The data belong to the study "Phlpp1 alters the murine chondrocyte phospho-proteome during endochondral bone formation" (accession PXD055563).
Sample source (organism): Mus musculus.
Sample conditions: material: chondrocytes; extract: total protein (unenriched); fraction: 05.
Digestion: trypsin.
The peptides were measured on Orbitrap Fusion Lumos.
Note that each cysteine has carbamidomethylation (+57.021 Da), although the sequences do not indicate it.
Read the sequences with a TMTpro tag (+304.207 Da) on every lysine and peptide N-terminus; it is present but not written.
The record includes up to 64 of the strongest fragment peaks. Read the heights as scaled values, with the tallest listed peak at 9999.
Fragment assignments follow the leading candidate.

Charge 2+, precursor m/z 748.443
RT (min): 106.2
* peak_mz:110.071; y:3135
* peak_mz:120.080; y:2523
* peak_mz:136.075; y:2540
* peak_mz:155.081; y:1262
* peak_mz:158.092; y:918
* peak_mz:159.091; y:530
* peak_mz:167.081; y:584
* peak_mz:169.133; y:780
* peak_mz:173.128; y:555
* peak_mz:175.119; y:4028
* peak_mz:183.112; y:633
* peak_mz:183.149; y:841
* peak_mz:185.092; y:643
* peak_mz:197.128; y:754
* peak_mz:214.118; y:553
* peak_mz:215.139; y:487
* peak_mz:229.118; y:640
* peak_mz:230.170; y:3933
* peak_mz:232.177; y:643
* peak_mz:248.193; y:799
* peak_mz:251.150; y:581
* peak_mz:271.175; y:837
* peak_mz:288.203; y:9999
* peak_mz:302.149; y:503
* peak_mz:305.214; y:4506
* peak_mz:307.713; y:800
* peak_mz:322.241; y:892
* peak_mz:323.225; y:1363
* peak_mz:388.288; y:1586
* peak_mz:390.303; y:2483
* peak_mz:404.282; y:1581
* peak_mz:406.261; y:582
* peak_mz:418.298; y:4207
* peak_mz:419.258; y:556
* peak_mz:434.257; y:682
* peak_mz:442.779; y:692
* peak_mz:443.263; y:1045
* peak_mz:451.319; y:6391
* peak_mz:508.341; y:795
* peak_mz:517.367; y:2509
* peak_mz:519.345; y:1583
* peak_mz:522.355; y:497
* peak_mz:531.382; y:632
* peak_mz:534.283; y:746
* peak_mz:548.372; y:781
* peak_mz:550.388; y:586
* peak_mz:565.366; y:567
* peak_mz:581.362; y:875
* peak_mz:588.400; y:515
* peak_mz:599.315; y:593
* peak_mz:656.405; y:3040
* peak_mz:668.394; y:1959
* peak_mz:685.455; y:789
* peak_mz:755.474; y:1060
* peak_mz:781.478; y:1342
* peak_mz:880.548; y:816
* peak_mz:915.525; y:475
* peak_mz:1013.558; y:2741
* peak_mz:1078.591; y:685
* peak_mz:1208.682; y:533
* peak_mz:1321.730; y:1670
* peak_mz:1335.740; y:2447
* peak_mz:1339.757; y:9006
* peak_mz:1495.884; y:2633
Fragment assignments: 175.119 (y1) | 288.203 (y2) | 915.525 (y8) | 1078.591 (y9) | 418.298 (b1) | 581.362 (b2) | 668.394 (b3) | 781.478 (b4) | 880.548 (b5) | 1208.682 (b8) | 158.092 (y1-NH3) | 271.175 (y2-NH3) | 599.315 (y5-NH3) | 390.303 (a1) | 1495.884 (prec) | 136.075 (immonium Y) | 305.214 (cleaved tag)
Ranking: {"LYSLVNVDLR": 0.99}
Mods: only the fixed ones | Intensity explained: 37% | Cleavages seen: 7 of 9 | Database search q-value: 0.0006 | Source protein: Nischarin (Nisch, Q80TM9) | Location: 378-387 | Measured neutral mass: 1494.871 Da | Order not fixed by the main ion series: N6-D8